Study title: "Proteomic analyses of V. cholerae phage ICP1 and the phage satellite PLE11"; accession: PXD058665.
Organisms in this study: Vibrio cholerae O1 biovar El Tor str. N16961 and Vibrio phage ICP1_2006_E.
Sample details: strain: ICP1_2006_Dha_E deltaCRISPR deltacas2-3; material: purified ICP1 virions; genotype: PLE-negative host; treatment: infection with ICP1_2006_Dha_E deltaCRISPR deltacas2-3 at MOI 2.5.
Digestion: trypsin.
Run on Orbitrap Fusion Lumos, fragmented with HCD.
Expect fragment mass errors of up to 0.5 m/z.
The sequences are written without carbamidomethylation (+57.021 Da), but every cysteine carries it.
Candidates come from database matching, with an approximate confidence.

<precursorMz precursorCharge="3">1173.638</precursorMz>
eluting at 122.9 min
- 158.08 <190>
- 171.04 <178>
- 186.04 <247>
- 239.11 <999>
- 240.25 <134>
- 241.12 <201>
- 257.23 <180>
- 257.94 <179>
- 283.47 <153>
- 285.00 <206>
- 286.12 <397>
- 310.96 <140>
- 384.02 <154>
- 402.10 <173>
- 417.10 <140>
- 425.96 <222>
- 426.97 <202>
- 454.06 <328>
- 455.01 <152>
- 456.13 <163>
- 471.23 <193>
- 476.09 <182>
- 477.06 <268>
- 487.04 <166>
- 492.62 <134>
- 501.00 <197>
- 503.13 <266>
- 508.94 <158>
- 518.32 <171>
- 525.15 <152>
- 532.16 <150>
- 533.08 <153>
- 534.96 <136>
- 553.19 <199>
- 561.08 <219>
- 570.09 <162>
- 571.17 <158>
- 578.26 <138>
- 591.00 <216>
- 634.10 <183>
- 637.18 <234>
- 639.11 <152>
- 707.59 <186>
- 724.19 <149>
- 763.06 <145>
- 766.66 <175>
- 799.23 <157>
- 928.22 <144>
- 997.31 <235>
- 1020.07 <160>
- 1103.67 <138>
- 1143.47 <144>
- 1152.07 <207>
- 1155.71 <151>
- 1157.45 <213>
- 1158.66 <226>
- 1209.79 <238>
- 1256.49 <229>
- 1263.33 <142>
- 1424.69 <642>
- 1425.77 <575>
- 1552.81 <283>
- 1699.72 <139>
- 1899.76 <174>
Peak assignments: a3 at 257.94, y2-H2O at 285.00, b3 at 286.12, y3 at 402.10, b5-NH3 at 454.06, b5 at 471.23, y4 at 501.00, b6-NH3 at 553.19, b6 at 570.09, y18^3+ at 634.10, y21^2+ at 1152.07, y11 at 1157.45, y22^2+ or b23^2+ at 1209.79, y12 at 1256.49, y14 at 1424.69, y15 at 1552.81, y16 at 1699.72, y18 at 1899.76
Plausible peptides:
1. ADVANVVGFIDDQQFGE[+14.0157]FKPAVGTTALVNVVKR (35%)
Observed mass: 3517.892 Da